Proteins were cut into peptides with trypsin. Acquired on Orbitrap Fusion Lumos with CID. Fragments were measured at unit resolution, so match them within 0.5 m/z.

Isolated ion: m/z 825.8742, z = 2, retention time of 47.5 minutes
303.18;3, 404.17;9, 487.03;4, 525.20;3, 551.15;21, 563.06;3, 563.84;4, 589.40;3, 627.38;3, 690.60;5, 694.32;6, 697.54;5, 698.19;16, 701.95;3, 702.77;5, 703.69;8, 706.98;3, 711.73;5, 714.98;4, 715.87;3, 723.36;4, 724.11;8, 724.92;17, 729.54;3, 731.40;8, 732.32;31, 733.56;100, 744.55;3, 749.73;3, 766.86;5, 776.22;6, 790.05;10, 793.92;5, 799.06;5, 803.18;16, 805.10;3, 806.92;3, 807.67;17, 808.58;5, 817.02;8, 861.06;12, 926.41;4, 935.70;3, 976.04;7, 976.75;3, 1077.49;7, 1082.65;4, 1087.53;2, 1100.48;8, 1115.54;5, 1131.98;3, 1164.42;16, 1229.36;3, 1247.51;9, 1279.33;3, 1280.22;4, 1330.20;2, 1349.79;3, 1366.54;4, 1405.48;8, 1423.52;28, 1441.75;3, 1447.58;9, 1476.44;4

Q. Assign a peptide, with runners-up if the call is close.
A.
- VQGSDSTDYFFTQR [99%]

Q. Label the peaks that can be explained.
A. 303.18 y2, 404.17 y3, 487.03 b5, 551.15 y4, 698.19 y5, 776.22 y13++, 790.05 b8, 861.06 y6, 1077.49 y8, 1100.48 b10, 1164.42 y9, 1229.36 b11-H2O, 1247.51 b11, 1279.33 y10, 1366.54 y11, 1405.48 y12-H2O, 1423.52 y12, 1476.44 b13

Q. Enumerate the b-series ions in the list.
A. b5, b8, b10, b11 and b13.